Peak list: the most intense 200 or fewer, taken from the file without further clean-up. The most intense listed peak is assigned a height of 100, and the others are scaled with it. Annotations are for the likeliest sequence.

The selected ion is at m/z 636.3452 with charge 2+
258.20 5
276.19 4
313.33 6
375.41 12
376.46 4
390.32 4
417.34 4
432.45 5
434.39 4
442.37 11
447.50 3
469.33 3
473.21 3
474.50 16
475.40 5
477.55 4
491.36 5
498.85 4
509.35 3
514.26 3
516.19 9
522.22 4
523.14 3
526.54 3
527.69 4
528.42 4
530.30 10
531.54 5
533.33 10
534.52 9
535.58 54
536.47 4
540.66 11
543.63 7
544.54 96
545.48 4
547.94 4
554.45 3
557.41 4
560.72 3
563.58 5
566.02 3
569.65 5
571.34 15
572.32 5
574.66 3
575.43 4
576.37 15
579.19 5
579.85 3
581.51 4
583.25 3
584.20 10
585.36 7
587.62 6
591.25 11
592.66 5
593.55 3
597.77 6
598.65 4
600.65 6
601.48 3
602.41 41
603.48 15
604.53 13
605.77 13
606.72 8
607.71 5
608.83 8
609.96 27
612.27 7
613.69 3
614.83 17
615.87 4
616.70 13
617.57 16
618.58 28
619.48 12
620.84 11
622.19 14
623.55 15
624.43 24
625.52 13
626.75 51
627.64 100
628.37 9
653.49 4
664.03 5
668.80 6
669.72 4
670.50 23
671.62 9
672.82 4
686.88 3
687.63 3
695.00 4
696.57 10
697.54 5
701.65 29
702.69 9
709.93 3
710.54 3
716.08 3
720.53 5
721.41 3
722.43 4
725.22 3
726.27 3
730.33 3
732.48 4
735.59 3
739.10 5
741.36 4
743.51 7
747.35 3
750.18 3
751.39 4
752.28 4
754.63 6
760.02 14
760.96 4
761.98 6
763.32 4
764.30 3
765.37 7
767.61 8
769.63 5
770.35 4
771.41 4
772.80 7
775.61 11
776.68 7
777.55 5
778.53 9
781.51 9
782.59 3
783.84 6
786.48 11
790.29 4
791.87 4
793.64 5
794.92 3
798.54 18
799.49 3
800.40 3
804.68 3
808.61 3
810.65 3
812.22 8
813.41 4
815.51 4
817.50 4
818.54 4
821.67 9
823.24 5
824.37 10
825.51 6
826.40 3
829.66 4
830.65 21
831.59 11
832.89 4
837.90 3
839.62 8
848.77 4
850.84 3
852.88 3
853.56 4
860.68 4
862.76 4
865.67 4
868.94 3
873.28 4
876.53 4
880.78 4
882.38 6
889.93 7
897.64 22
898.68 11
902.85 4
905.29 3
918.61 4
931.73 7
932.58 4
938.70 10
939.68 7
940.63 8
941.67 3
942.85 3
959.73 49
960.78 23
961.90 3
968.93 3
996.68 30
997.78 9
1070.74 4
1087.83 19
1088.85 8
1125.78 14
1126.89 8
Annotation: b3 at 313.33 | y3 at 375.41 | y3 isotope at 376.46 | b4 at 442.37 | y4 at 474.50 | y4 isotope at 475.40 | y9-18^2 at 535.58 | y9^2 at 544.54 | b5 at 571.34 | b5 isotope at 572.32 | y5 at 602.41 | y5 isotope at 603.48 | precursor-18^2 at 627.64 | b6 at 670.50 | b6 isotope at 671.62 | y6 at 701.65 | y6 isotope at 702.69 | b7-17 at 781.51 | b7-17 isotope at 782.59 | b7 at 798.54 | b7 isotope at 799.49 | y7 at 830.65 | y7 isotope at 831.59 | b8 at 897.64 | b8 isotope at 898.68 | y8 at 959.73 | y8 isotope at 960.78 | b9 at 996.68 | b9 isotope at 997.78 | y9 at 1087.83 | y9 isotope at 1088.85 | b10 at 1125.78 | b10 isotope at 1126.89
Leading candidate: AIQEEVQVVEK, probability 0.99
Modifications: none
Calculated mass: 1270.6769 Da
Precursor mass error: -0.8 ppm
Observed mass: 1270.676 Da
Specificity: one end was not made by the enzyme

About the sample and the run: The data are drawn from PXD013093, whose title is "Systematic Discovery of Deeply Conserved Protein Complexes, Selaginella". The sample was prepared from Selaginella moellendorffii. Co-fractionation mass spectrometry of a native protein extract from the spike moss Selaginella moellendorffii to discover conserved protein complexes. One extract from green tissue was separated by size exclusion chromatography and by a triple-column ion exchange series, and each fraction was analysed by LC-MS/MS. Protein digestion was performed with trypsin. Which instrument? Orbitrap Fusion Lumos. Low-resolution MS/MS; allow 0.5 m/z on fragment masses.